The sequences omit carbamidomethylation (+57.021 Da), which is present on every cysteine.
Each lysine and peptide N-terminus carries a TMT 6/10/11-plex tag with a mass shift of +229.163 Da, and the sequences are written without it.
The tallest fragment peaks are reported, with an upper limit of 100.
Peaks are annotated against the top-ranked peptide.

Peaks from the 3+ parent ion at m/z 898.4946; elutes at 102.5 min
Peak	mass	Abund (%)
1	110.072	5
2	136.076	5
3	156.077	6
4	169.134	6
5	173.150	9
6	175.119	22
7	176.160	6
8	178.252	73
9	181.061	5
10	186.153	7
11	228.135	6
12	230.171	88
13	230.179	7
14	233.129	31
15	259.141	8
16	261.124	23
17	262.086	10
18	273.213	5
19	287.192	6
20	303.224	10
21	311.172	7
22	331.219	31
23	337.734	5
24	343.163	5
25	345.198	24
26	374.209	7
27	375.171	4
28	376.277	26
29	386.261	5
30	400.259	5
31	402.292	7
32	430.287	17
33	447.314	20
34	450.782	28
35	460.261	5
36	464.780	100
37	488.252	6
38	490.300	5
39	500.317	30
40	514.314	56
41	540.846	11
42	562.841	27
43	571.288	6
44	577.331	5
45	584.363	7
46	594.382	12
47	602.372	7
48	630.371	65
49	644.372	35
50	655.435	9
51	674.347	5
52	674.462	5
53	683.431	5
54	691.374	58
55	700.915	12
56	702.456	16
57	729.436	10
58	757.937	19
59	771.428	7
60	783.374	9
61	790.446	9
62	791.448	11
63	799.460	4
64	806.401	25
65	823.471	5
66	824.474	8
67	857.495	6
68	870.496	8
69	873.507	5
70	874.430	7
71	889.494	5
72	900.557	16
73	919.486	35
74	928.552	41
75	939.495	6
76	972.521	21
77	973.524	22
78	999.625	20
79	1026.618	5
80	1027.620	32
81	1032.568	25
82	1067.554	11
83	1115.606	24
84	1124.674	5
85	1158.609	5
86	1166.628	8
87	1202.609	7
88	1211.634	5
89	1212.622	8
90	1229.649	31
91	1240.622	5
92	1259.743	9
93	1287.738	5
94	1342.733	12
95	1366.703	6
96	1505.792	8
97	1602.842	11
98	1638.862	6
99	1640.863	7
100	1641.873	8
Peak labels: y1+ 175.119 | y4+ 490.300 | y5+ 577.331 | y6+ 691.374 | y7+ 806.401 | y8+ 919.486 | y9+ 1032.568 | b1+ 345.198 | b2+ 702.456 | b3++ 400.259 | b4+ 928.552 | b4++ 464.780 | b5+ 1027.620 | b5++ 514.314 | b6+ 1124.674 | b6++ 562.841 | b7+ 1287.738 | b7++ 644.372 | b8++ 700.915 | b9++ 757.937 | y2-NH3+ 259.141 | y6-NH3+ 674.347 | y10-CH4SO+ 1115.606 | y11-CH4SO+ 1229.649 | y12-CH4SO+ 1342.733 | y13-CH4SO+ 1505.792 | y14-CH4SO+ 1602.842 | y18-NH3++ 1166.628 | a2+ 674.462 | a4+ 900.557 | a5+ 999.625 | a7+ 1259.743 | internal-IDN 343.163 | internal-PYI 374.209 | internal-INM[+15.9949] 375.171 | internal-PYIN 488.252 | internal-KPE 584.363 | internal-KPEV 683.431 | imm. Y 136.076 | intact tag 230.171
What it could be:
1) DKPEVPYINM[+15.9949]IIDNSTITR (prob. 99%)
Modifications: oxidation on M10 | Molecular formula: C113[13C]8H199N27[15N]2O37S | Precursor mass error: +4.0 ppm | Backbone bonds with an ion: 16 of 18 | Protein match: Type I restriction enzyme endonuclease subunit (Dhaf_3955, B8FSI0) | Residues: 971-989 | Measured neutral mass: 2692.462 Da

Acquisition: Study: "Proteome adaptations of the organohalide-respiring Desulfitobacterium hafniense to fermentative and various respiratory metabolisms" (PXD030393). The sample comes from Desulfitobacterium hafniense DCB-2. Experimental condition: strain: DCB-2; material: cells; extract: OFF-Gel peptide fraction; fraction: 02. Proteolytic enzyme: trypsin. Precursors were fragmented using HCD; instrument: Orbitrap Fusion Lumos.